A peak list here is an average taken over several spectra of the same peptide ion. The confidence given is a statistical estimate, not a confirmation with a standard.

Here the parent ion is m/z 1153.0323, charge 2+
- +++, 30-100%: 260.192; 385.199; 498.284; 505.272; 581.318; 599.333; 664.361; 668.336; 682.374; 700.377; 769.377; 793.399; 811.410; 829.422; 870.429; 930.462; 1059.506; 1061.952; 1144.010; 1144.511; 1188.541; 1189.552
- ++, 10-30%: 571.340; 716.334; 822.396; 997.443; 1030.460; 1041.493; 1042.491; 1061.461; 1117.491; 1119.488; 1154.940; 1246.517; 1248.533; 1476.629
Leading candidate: LAEALTTETEESC[Carbamidomethyl]TTYNMLK (almost certain, 99%)
Molecular formula: C96H157N23O38S2; Theoretical neutral mass: 2304.0501 Da; Bonds covered: 14 of 19; Residues the ladder does not order: L1-A4, N17-M18, L19-K20
Fragment annotation:
* 260.192 = y_2+ +LK
* 505.272 = y_4+ +NM
* 668.336 = y_5+ +Y
* 769.377 = y_6+ +T
* 870.429 = y_7+ +T
* 1030.460 = y_8+ +C[Carbamidomethyl]
* 1117.491 = y_9+ +S
* 1246.517 = y_10+ +E
* 1476.629 = y_12+ +TE
* 385.199 = b_4+
* 498.284 = b_5+ +L
* 599.333 = b_6+ +T
* 700.377 = b_7+ +T
* 829.422 = b_8+ +E
* 930.462 = b_9+ +T
* 1059.506 = b_10+ +E
* 1188.541 = b_11+ +E
* 581.318 = b_6-H2O+
* 682.374 = b_7-H2O+
* 811.410 = b_8-H2O+
* 1041.493 = b_10-H2O+
* 571.340 = a_6+
* 1144.010 = precursor-H2O++
* 1144.511 = precursor-NH3++
* 1189.552 = b_11+ isotope

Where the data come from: Sample organism: Zea mays. MS2 fragmentation method: CID.